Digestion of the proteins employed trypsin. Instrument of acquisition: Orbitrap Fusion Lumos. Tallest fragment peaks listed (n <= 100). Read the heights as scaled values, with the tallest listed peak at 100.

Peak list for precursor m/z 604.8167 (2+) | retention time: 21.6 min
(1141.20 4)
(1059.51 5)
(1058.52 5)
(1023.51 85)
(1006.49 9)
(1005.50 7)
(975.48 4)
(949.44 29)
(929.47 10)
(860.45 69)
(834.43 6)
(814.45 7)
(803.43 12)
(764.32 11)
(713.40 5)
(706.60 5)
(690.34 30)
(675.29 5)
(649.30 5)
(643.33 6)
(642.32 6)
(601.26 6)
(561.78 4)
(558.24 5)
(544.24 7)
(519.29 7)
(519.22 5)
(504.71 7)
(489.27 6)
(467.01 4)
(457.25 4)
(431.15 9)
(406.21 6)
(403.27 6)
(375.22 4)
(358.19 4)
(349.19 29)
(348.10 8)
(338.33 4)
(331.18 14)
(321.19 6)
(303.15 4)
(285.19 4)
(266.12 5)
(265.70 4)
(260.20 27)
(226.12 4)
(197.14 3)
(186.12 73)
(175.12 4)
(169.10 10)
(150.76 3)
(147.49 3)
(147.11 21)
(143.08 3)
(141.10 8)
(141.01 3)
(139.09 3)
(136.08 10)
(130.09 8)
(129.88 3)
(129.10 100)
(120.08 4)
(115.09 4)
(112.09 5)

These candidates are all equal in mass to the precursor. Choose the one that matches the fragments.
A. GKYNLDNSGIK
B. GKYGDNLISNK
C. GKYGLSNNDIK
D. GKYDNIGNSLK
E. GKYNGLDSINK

Chosen: C (GKYGLSNNDIK). Totals of matched b and y ions: 7 for A, 7 for B, 13 for C, 7 for D and 5 for E.

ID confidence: confident
Peak identities: 129.10 (y1-18); 130.09 (y1-17); 136.08 (Y immonium); 147.11 (y1); 169.10 (b2-17); 186.12 (b2); 260.20 (y2); 321.19 (a3); 331.18 (b3-18); 349.19 (b3); 375.22 (y3); 406.21 (b4); 431.15 (int. SNND); 489.27 (y4); 519.29 (b5); 690.34 (y6); 803.43 (y7); 860.45 (y8); 949.44 (b9); 1005.50 (y9-18); 1006.49 (y9-17); 1023.51 (y9)